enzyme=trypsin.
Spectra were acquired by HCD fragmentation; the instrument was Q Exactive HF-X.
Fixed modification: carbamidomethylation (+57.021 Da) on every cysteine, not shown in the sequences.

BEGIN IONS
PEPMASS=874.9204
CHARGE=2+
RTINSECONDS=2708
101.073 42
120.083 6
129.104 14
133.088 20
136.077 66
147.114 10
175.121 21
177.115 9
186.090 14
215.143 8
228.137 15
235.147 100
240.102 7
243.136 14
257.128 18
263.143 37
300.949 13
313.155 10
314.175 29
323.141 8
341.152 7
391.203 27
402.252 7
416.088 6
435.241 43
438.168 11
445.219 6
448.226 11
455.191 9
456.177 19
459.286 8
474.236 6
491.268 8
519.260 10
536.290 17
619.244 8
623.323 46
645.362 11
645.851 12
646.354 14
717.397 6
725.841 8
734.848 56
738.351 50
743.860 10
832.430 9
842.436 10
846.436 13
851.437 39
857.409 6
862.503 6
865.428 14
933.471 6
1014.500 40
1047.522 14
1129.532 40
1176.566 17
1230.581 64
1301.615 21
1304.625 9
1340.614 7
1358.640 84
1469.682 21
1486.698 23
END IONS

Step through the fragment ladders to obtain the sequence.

With m/z 874.9204 and charge 2+, the precursor has a neutral mass of 1747.826 Da.

y ladder (C-terminus first), start = water + proton (19.018):
y1 175.121: +156.103 = R
y3 435.241: +260.120 = a mass that would fit L/I + M(+15.99), or P + Y
y4 536.290: +101.049 = T
y5 623.323: +87.033 = S
y6 738.351: +115.028 = D
y7 851.437: +113.086 = L/I
y8 1014.500: +163.063 = Y
y9 1129.532: +115.032 = D
y10 1230.581: +101.049 = T
y11 1301.615: +71.034 = A
y12 1358.640: +57.025 = G
y13 1486.698: +128.058 = Q
Going from the last y ion to the whole peptide (MH+): 262.14 = a mass that would fit V + Y

Beginning at a proton (1.007), read the b ions from the N-terminus:
b2 263.143: +262.136 = a mass that would fit V + Y
b3 391.203: +128.060 = Q
b4 448.226: +57.023 = G
b5 519.260: +71.034 = A

Partial sequence: [gap 262.136]QGATDYLDST[gap 260.120]R. L stands for leucine or isoleucine, which have the same mass.

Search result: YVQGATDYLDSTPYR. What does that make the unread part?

YV weighs 262.132, for the gap of 262.136.
PY weighs 260.116, for the gap of 260.120.
Peptide mass: 1747.805 Da (calculated).

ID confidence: 99%
Assignments: 101.073 imm. Q, 136.077 imm. Y, 175.121 y1, 186.090 int QG, 228.137 int VQ, 235.147 a2, 257.128 int QGA, 263.143 b2, 391.203 b3, 435.241 y3, 448.226 b4, 491.268 a5, 519.260 b5, 536.290 y4, 623.323 y5, 734.848 y13-H2O++, 738.351 y6, 743.860 y13++, 851.437 y7, 1014.500 y8, 1129.532 y9, 1230.581 y10, 1301.615 y11, 1358.640 y12, 1469.682 y13-NH3, 1486.698 y13